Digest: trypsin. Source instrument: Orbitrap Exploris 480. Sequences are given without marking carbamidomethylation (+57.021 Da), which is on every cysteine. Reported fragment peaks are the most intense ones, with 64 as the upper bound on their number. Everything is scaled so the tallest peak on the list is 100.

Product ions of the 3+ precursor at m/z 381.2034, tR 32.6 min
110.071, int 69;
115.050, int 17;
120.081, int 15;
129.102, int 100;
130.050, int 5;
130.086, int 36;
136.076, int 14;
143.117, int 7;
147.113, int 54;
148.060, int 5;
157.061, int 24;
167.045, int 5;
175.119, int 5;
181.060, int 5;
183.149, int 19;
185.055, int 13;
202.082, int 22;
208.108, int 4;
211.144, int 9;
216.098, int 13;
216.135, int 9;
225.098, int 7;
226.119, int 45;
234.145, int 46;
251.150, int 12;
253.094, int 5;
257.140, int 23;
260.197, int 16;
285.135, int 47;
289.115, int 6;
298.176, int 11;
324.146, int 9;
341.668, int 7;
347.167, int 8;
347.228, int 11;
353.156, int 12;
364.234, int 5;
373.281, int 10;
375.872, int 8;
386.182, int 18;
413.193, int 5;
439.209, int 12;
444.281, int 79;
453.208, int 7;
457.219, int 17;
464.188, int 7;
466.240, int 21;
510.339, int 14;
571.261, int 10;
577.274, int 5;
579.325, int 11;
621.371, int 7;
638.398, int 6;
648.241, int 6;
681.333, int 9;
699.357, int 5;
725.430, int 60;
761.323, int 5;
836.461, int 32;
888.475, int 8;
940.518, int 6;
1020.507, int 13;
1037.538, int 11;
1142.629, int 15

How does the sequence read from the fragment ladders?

The precursor ion at m/z 381.2034 carries charge 3+, so its neutral mass is 1140.588 Da.

y series, C-terminal end first, starting from the mass of water plus a proton (19.018):
y1 147.113: +128.095 = K
y2 260.197: +113.084 = L/I
y3 373.281: +113.084 = L/I
y4 510.339: +137.058 = H
y5 638.398: +128.059 = Q
y6 725.430: +87.032 = S
y8 940.518: +215.088 = maybe N + T, or Q + S; order not shown
Interval from the last y ion to the full peptide (MH+): 201.08 = maybe N + S; order not shown

Here is the b series, read from the N-terminus and starting from a proton (1.007):
b2 202.082: +201.075 = maybe N + S; order not shown
b3 289.115: +87.033 = S

The complement of y 725.430 lies 128.06 from b 289.115: Q

Reading, N- to C-terminus: {201.075}SQSQHLLK (unresolved stretches are given as masses). Each L may be isoleucine.

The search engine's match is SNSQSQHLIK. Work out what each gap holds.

201.075: SN, 201.075 by calculation
Whole peptide: calculated 1140.589 Da, measured 1140.588.

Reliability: confident, 99%
Peak labels: y1-H2O (129.102), H immonium (110.071), y6 (725.430), y1 (147.113), y1-NH3 (130.086), y7-NH3 (836.461), b2 (202.082), internal-SQHL (466.240), y2 (260.197), y4 (510.339), b2-NH3 (185.055), internal-SQH (353.156), y9-NH3 (1037.538), y3 (373.281), y5-NH3 (621.371), y8 (940.518), b3 (289.115), y5 (638.398), internal-HLI (364.234)